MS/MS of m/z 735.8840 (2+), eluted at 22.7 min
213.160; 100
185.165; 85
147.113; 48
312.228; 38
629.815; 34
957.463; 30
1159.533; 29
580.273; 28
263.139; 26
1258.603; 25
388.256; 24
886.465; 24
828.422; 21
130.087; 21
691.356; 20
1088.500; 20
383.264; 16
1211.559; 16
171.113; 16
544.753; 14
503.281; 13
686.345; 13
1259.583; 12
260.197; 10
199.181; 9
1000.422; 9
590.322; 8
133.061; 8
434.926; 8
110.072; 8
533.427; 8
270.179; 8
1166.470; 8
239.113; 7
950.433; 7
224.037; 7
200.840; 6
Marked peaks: y1+ +K (147.113), y2+ +I (260.197), y4+ +GA (388.256), y5+ +N(+0.98) (503.281), y6+ +S (590.322), y7+ +T (691.356), y8+ +H (828.422), y9+ +E (957.463), y10+ +M (1088.500), y10++ (544.753), y11+ +A (1159.533), y11++ (580.273), y12+ +V (1258.603), y12++ (629.815), y13++ +I (686.345), b2+ +VI (213.160), b3+ +V (312.228), b4+ +A (383.264), b12+ (1211.559), y1-NH3+ (130.087), a2+ (185.165), VA internal (171.113), HT internal (239.113), imm(H) (110.072)
Suggested sequence: VIVAMEHTSN(+0.98)GAIK
Estimated probability: 0.99
Modified residues: deamidation on N10; Formula: C63H107N17O21S; Theoretical neutral mass: 1469.7548 Da; Bond coverage: 12 of 13; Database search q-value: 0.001; Neutral mass: 1469.753 Da

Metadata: Digestion of the proteins employed trypsin. How were the spectra acquired? On Q Exactive HF, using HCD.